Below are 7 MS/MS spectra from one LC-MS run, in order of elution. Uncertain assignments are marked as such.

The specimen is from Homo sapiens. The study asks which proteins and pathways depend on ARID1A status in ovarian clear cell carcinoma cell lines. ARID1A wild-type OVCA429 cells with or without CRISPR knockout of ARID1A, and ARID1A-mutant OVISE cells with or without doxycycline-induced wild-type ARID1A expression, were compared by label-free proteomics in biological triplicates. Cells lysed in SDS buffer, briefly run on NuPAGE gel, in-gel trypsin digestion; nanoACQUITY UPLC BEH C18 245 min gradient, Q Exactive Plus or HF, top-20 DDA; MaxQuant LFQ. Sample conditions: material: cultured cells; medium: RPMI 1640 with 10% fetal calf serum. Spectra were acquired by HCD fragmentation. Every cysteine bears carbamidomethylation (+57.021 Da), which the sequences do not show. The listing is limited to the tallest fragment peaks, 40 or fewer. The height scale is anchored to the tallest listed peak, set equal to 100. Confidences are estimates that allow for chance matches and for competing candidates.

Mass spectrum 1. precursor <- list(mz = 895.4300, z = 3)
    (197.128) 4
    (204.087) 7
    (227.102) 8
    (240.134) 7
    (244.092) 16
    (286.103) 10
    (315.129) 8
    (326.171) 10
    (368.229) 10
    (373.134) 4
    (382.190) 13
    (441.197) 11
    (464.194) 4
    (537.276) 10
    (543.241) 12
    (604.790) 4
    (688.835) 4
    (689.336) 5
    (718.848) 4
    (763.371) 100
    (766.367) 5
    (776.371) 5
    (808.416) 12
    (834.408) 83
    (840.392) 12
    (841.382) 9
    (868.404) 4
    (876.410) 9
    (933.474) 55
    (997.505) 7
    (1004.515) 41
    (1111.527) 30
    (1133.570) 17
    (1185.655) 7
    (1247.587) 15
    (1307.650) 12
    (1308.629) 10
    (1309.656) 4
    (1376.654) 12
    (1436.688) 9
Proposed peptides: {"SSEPAAKPEVDPVENEAVAPEFTNR selected as M+1": 0.90}
PTMs: none
Chemical formula: C115H179N31O43
Bonds covered: 11 of 24
Measured neutral mass: 2683.268 Da (M+1 peak)
Ion assignments: y6 763.37 | y7 834.41 | y8 933.47 | y9 1004.52 | b11 1111.53 | y10 1133.57 | internal EN 244.09 | y11 1247.59 | y6(2+) 382.19 | b16(2+) 840.39 | b13 1307.65 | b6 543.24 | y12 1376.65 | internal PEVD 441.20 | b3-H2O 286.10 | internal PAAK 368.23 | y4 537.28 | internal PEV 326.17 | b14 1436.69 | internal EP 227.10 | internal NEA 315.13 | internal PAA 240.13 | y12(2+) isotope 689.34 | internal PV 197.13 | internal ENE 373.13 | y12(2+) 688.84 | b14(2+) 718.85 | b12(2+) 604.79

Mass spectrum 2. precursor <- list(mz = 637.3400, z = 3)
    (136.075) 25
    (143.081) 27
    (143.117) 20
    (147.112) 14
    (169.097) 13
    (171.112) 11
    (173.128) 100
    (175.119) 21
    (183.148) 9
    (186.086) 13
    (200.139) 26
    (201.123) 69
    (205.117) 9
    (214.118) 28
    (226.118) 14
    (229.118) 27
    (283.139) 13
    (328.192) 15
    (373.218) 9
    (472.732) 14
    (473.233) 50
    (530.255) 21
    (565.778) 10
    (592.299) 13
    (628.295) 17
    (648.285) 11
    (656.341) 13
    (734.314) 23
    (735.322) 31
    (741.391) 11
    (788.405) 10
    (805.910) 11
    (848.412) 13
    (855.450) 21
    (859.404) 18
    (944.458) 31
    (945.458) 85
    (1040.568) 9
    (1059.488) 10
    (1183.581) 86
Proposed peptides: {"TVVEVAKPNIGENWPTR": 0.99}
PTMs: none
Chemical formula: C85H136N24O26
Precursor mass error: -4.0 ppm
Bonds covered: 8 of 16
Measured neutral mass: 1908.998 Da
Ion assignments: a2 173.13 | y10 1183.58 | b2 201.12 | y1 175.12 | y15(2+) 855.45 | y7 859.40 | y11(2+) 656.34 | y10(2+) 592.30 | y14(2+) 805.91 | y13(2+) 741.39 | y3 373.22

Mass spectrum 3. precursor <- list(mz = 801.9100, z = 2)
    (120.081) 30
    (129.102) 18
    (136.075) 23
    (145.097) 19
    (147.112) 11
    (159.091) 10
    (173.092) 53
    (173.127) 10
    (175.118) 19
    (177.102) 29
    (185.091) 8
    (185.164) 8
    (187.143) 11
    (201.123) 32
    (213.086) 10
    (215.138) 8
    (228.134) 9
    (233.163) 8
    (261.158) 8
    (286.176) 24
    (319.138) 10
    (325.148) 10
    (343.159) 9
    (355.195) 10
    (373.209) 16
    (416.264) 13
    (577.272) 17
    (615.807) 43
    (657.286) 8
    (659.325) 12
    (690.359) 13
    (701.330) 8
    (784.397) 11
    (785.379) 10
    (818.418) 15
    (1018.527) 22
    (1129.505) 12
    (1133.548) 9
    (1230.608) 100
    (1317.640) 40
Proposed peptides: {"TALSPDSLQLSWER": 0.99}
PTMs: none
Chemical formula: C70H111N19O24
Precursor mass error: +0.3 ppm
Bonds covered: 9 of 13
Measured neutral mass: 1601.805 Da
Ion assignments: y10 1230.61 | b2 173.09 | y10(2+) 615.81 | y11 1317.64 | internal LS 201.12 | b3 286.18 | y8 1018.53 | y1 175.12 | a2 145.10 | y4 577.27 | b4 373.21 | y6 818.42 | y5 690.36 | y11(2+) 659.33 | internal PD 213.09 | b4-H2O 355.20 | internal LS-CO 173.13 | imm(W) 159.09 | y9 1133.55 | internal SP 185.09

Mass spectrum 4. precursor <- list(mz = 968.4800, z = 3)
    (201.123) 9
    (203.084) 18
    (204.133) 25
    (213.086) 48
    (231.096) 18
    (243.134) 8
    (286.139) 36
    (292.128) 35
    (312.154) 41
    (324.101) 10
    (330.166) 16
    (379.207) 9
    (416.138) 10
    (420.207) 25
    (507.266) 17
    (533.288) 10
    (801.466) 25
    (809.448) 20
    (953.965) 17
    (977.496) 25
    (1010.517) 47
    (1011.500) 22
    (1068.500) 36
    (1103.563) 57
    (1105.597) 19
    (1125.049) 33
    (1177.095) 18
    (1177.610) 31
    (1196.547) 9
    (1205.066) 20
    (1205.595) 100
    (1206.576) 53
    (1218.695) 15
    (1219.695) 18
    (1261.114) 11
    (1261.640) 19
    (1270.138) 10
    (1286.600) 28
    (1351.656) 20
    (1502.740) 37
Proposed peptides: {"AMYQGFWSEADVTRPFVSQAVITDGK": 0.90}
PTMs: none
Chemical formula: C131H195N33O40S
Precursor mass error: +7.6 ppm
Bonds covered: 9 of 25
Measured neutral mass: 2902.418 Da
Ion assignments: y22(2+) 1205.60 | y20(2+) 1103.56 | y19(2+) 1010.52 | internal ITD-H2O 312.15 | internal ADV 286.14 | y2 204.13 | y4 420.21 | y15(2+) 809.45 | b2 203.08 | y21(2+) 1177.10 | internal ITD 330.17 | y23-NH3(2+) 1261.11 | y5 533.29

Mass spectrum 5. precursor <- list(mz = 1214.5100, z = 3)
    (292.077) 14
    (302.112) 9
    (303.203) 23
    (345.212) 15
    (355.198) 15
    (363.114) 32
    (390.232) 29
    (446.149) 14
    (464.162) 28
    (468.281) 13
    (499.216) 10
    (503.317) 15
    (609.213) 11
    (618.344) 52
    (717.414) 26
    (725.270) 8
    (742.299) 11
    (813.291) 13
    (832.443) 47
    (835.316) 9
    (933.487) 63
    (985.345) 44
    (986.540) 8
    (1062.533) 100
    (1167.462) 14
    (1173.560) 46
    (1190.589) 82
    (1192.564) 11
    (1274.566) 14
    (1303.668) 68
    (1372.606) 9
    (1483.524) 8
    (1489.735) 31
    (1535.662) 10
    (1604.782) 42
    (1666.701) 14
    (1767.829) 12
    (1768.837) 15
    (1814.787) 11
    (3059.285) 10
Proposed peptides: {"CMATYGEGDPTDNAQ[Deamidated]DFYDWLQETDVDLSGVK": 0.45, "CMATYGEGDPTDN[Deamidated]AQDFYDWLQETDVDLSGVK": 0.30, "CMATYGEGDPTDNAQDFYDWLQETDVDLSGVK selected as M+1": 0.25}
Measured neutral mass: 3640.508 Da
Ion assignments (first sequence): y10 1062.53 | y11 1190.59 | y12 1303.67 | y9 933.49 | y6 618.34 | y8 832.44 | y11-NH3 1173.56 | b9 985.35 | y14 1604.78 | b3 363.11 | y13 1489.74 | y4 390.23 | b4 464.16 | y7 717.41 | y3 303.20 | y15 isotope 1768.84 | y5 503.32 | y30-H2O(2+) 1666.70 | b2 292.08 | b4-H2O 446.15 | b7 813.29 | y15 1767.83 | b5-H2O 609.21 | internal PTDNA 499.22 | internal DW 302.11 | b14 1483.52

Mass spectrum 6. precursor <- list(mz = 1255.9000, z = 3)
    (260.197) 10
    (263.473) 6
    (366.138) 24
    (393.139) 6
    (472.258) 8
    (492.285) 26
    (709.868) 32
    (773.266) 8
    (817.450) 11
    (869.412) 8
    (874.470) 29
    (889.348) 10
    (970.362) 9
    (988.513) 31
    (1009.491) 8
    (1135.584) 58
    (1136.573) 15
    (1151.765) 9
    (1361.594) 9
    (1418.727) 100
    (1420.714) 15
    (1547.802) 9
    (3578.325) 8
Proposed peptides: {"SYDNYEGSAPNLFVWNDMNEPSVFNGPEVTMLK selected as M+1": 0.40, "SYDN[Deamidated]YEGSAPNLFVWNDMNEPSVFNGPEVTMLK": 0.35, "SYDNYEGSAPNLFVWN[Deamidated]DMNEPSVFNGPEVTMLK": 0.05, "SYDNYEGSAPN[Deamidated]LFVWNDMNEPSVFNGPEVTMLK": 0.05}
Measured neutral mass: 3764.678 Da (M+1 peak)
Ion assignments (first sequence): y13 1418.73 | y10 1135.58 | y13(2+) 709.87 | y9 988.51 | y8 874.47 | y4 492.29 | y7 817.45 | y2 260.20 | internal PNLF 472.26 | internal YDN 393.14

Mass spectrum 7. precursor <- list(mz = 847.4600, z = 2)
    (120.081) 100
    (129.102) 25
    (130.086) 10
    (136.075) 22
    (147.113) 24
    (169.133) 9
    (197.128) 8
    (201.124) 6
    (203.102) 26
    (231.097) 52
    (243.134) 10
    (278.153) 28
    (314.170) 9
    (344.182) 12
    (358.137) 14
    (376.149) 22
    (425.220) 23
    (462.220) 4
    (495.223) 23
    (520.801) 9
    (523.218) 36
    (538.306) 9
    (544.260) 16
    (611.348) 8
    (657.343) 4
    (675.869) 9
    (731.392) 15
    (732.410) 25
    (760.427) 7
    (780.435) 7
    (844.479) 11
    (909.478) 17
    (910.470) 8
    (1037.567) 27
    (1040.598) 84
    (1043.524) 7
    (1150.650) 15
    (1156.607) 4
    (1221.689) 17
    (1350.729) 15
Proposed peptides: {"TEIEALKEELLFMK": 0.99}
PTMs: none
Chemical formula: C77H128N16O24S
Precursor mass error: +2.7 ppm
Bonds covered: 12 of 13
Measured neutral mass: 1692.905 Da
Ion assignments: imm(F) 120.08 | b2 231.10 | y2 278.15 | y8 1037.57 | a2 203.10 | y1-H2O 129.10 | y12(2+) 732.41 | y1 147.11 | y3 425.22 | y10 1221.69 | y7 909.48 | b5 544.26 | y11 1350.73 | y9 1150.65 | b3 344.18 | internal EI 243.13 | y1-NH3 130.09 | y4 538.31 | y11(2+) 675.87 | internal IEA 314.17 | y10(2+) 611.35 | b9 1043.52 | y6 780.44 | b10 1156.61 | b6 657.34